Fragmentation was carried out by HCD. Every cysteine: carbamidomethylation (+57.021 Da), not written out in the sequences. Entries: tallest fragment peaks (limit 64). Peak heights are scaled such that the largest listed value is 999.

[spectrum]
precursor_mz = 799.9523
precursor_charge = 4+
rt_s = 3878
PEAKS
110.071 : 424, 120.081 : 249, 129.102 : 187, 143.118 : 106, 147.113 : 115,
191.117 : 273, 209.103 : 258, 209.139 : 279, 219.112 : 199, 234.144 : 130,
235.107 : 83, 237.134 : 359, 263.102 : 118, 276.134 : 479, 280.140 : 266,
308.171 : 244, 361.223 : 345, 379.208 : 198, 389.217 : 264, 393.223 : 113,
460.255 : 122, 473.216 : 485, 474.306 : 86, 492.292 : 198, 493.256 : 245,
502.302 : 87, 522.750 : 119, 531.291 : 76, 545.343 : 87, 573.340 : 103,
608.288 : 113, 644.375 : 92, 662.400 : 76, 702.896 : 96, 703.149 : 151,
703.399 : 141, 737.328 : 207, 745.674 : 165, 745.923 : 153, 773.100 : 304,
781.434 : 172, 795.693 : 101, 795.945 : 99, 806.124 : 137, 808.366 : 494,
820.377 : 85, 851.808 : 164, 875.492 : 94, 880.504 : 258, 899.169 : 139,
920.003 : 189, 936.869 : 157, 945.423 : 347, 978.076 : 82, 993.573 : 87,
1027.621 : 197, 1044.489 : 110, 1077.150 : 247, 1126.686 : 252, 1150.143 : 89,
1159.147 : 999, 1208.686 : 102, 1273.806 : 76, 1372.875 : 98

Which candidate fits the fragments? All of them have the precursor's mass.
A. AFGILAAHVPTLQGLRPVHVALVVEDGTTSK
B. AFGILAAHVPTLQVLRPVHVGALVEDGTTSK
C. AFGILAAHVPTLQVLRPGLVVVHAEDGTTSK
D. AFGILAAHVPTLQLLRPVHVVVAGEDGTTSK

Option C. Matched ions (b and y): 22 for A, 22 for B, 31 for C and 22 for D.

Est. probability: 0.99
Labelled peaks: 110.07: imm(H), 120.08: imm(F), 129.10: y1-H2O, 147.11: y1, 191.12: a2, 209.10: internal AH, 209.14: internal HV-CO, 219.11: b2, 234.14: y2, 237.13: internal HV, 276.13: b3, 280.14: internal AAH, 308.17: internal AHV, 361.22: a4, 379.21: internal AAHV, 389.22: b4, 393.22: internal LAAH, 473.22: y9++, 474.31: a5, 493.26: y5, 502.30: b5, 522.75: y10++, 545.34: a6, 573.34: b6, 608.29: y6, 644.38: b7, 737.33: y7, 773.10: y22+++, 781.43: b8, 795.69: p-NH3++++, 795.95: p-NH3++++ isotope, 806.12: y23+++, 808.37: y8, 851.81: y24+++, 875.49: y25+++, 880.50: b9, 899.17: y26+++, 936.87: y27+++, 945.42: y9, 978.08: b19++, 993.57: y29+++, 1027.62: b20++, 1044.49: y10, 1077.15: b21++, 1126.69: b22++, 1150.14: y22-H2O++, 1159.15: y22++, 1208.69: y23++